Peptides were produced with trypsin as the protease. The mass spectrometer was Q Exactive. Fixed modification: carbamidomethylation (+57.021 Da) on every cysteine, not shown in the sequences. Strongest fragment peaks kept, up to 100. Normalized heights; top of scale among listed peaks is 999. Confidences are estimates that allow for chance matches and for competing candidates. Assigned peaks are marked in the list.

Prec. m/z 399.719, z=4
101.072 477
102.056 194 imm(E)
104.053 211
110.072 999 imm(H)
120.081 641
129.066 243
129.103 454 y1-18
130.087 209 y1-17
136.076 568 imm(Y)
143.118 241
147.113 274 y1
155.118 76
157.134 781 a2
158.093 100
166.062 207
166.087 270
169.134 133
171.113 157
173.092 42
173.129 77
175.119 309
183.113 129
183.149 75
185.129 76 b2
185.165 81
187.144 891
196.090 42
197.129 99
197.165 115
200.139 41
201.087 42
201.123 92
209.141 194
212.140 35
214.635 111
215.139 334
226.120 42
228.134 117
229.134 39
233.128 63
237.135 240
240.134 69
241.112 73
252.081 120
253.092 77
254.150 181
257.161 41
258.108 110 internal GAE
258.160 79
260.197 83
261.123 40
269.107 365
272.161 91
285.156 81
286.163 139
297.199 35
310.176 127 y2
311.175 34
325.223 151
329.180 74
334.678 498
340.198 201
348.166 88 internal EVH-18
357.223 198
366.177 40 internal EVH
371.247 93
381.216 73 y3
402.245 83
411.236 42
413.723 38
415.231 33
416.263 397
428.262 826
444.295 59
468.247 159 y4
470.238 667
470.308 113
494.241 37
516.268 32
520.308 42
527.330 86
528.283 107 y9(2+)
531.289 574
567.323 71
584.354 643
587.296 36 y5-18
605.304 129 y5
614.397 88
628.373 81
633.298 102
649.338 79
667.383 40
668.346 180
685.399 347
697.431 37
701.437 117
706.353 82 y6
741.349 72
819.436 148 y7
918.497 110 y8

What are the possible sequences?
ALGAEVHVLTHSAYK - 0.99

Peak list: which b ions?
b2.

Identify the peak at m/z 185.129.
The peak at m/z 185.129 is b2: the first 2 residues (AL), charge 1+.